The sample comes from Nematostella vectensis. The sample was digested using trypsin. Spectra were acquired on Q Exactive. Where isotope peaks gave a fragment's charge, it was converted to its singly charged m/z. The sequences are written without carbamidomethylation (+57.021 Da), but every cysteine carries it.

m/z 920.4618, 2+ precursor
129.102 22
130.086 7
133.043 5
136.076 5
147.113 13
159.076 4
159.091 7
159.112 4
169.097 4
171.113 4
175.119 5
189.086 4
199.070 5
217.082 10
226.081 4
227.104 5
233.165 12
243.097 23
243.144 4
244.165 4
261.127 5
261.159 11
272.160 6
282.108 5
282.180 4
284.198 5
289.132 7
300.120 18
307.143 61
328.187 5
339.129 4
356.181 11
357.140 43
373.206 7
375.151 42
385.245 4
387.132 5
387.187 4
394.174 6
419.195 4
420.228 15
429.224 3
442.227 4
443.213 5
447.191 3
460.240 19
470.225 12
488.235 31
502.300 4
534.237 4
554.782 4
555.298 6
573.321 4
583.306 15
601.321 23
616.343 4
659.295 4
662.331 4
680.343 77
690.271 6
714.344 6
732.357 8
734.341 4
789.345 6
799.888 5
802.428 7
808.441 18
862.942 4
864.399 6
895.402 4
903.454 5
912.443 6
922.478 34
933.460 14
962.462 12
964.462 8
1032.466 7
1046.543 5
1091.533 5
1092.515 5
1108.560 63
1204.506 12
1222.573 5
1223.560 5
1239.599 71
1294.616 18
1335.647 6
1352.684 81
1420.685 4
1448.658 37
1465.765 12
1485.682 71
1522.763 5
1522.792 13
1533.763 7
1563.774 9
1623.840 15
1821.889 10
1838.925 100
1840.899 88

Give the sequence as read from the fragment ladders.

Neutral mass 1838.909 Da (precursor m/z 920.4618, 2+).

y ions, from the C-terminus, starting at water plus a proton (19.018):
y1 147.113: +128.095 = K
y2 307.143: +160.030 = C(+57.02)
y3 420.228: +113.085 = L/I
y5 680.343: +260.115 = maybe L/I + M(+15.99), or P + Y; order not shown
y6 808.441: +128.098 = K
y7 922.478: +114.037 = N
y8 1108.560: +186.082 = W
y9 1239.599: +131.039 = M
y10 1352.684: +113.085 = L/I
y11 1465.765: +113.081 = L/I
y12 1522.792: +57.027 = G
y13 1623.840: +101.048 = T
Subtract the last y ion from the whole peptide (MH+): 216.08 = maybe D + T, or E + S; order not shown

Take a proton (1.007) as the start and read the b series from the N-terminus:
b2 217.082: +216.075 = maybe D + T, or E + S; order not shown
b4 375.151: +158.069 = maybe A + S, or G + T; order not shown
b5 488.235: +113.084 = L/I
b6 601.321: +113.086 = L/I
b7 732.357: +131.036 = M
b(n) 1420.685: +688.328 = an unread stretch
b(n) 1533.763: +113.078 = L/I
Remainder from the last b ion to MH+ minus water: 288.14 = maybe C(+57.02) + K; order not shown

Combined: [216.075 Da]TGLLMWNK[260.115 Da]LCK. These steps give only the mass of each gap. I and L are not distinguished.

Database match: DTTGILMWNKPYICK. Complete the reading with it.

216.075 = DT (calculated 216.075)
260.115 = PY (calculated 260.116)
Calculated mass 1838.906 Da; observed 1838.909 Da.

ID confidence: firm, 99%
Peak identities: 1352.684 is y10; 680.343 is y5; 1239.599 is y9; 1108.560 is y8; 307.143 is y2; 357.140 is b4-H2O; 375.151 is b4; 922.478 is y7; 488.235 is b5; 601.321 is b6; 129.102 is y1-H2O; 460.240 is a5; 808.441 is y6; 300.120 is b3-H2O; 1623.840 is y13; 583.306 is b6-H2O; 420.228 is y3; 147.113 is y1; 1522.792 is y12; 1465.765 is y11; 470.225 is b5-H2O; 217.082 is b2; 732.357 is b7; 159.091 is immonium W; 130.086 is y1-NH3; 1533.763 is b13; 289.132 is y2-H2O; 373.206 is int TTGI; 272.160 is int TGI; 714.344 is b7-H2O; 1335.647 is y10-NH3; 199.070 is b2-H2O; 136.076 is immonium Y; 1222.573 is y9-NH3; 284.198 is int GIL; 1091.533 is y8-NH3; 133.043 is immonium C(cam); 862.942 is y14²⁺; 534.237 is int PYIC; 1420.685 is b12; 502.300 is int KPYI; 573.321 is a6; 171.113 is int GI; 189.086 is a2; 159.076 is int TG; 243.144 is int NK; 554.782 is y8²⁺; 385.245 is int TGIL; 429.224 is int WNK